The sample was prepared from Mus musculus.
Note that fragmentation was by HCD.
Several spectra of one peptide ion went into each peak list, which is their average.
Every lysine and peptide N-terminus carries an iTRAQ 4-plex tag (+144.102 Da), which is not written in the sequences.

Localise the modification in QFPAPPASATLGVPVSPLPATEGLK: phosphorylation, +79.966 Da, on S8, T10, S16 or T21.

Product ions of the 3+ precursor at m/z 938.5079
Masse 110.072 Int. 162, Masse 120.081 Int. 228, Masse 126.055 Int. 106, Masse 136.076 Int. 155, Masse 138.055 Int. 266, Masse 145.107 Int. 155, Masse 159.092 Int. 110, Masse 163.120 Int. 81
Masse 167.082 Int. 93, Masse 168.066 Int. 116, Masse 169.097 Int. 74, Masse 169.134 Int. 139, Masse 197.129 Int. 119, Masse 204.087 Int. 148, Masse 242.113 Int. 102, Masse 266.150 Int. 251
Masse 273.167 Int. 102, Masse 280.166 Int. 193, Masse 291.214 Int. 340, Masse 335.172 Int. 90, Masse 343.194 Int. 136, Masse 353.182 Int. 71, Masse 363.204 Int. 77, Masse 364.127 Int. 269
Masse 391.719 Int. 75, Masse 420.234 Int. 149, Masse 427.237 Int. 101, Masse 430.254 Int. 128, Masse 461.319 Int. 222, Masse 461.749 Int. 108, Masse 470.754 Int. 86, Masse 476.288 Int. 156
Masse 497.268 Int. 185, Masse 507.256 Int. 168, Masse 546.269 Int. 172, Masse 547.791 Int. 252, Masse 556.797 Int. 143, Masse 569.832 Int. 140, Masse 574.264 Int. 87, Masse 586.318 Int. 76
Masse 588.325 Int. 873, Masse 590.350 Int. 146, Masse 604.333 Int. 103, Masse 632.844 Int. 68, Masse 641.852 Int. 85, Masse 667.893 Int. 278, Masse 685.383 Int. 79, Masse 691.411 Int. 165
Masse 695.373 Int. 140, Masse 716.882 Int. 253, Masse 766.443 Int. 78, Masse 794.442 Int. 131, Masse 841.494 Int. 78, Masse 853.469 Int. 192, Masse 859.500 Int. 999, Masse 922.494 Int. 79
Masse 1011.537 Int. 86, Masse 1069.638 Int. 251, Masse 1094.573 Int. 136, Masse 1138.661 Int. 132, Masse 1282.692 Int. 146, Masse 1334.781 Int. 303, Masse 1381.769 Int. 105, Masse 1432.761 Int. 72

The modification resides on S16; written in full, QFPAPPASATLGVPVS[Phospho]PLPATEGLK. y5 at 691.411, y7 at 859.500 and y9 at 1069.638 can be matched with the modification on S16, but not with it on T21. Compatible with y12^2 at 716.882, b12 at 1282.692 and b13 at 1381.769: S16. Not compatible: T10. The assignment to S16 agrees with y12^2 at 716.882, b12 at 1282.692 and b13 at 1381.769, while the assignment to S8 does not.

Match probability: 99%
Labelled peaks: y7 = 859.50; b4 = 588.33; y1 = 291.21; y12-98 = 1334.78; y12-98^2 = 667.89; internal-PVS[Phospho] = 364.13; y12^2 = 716.88; y9 = 1069.64; internal-PAP = 266.15; imm. F = 120.08; y3 = 461.32; b7 = 853.47; y5 = 691.41; cleaved tag = 145.11; b2 = 420.23; b12 = 1282.69; y10-98^2 = 569.83; internal-VP-28 = 169.13; internal-ATLG = 343.19; b10-18 = 1094.57; y10-98 = 1138.66; y7^2 = 430.25; internal-VP = 197.13; b13 = 1381.77; b1 = 273.17; internal-PVS[Phospho]PL = 574.26; b9 = 1011.54; b8-18 = 922.49; b5 = 685.38; y7-18 = 841.49; internal-PAPP = 363.20; internal-PA = 169.10; y12 = 1432.76; internal-PPAS = 353.18